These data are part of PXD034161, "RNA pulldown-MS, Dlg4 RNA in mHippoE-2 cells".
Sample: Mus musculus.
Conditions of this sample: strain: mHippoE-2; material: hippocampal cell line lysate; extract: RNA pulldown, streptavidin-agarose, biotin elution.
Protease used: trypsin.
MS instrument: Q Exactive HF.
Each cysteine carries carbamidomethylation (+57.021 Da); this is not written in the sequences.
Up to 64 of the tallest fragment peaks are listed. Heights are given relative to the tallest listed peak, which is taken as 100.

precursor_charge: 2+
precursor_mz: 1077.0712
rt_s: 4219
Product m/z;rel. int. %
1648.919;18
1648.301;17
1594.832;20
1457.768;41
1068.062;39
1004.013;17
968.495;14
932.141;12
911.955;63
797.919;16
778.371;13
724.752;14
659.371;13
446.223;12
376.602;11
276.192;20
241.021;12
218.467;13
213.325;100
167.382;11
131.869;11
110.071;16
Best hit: TGSVTLHTQTAIHFAEQLAK [90%]
Modifications: none
Calculated mass: 2152.1277 Da
Precursor mass error: +0.1 ppm
Share of listed intensity explained: 50%
Bonds covered: 7 of 19
Neutral mass: 2152.128 Da
Residues the ladder does not order: T1-T5, T8-F14, A15-Q17
Fragment assignments:
ion	m/z
imm H	110.071
b5	446.223
y6	659.371
y14++	797.919
b17++	911.955
b18++	968.495
b19++	1004.013
parent-H2O++	1068.062
y13	1457.768
y14	1594.832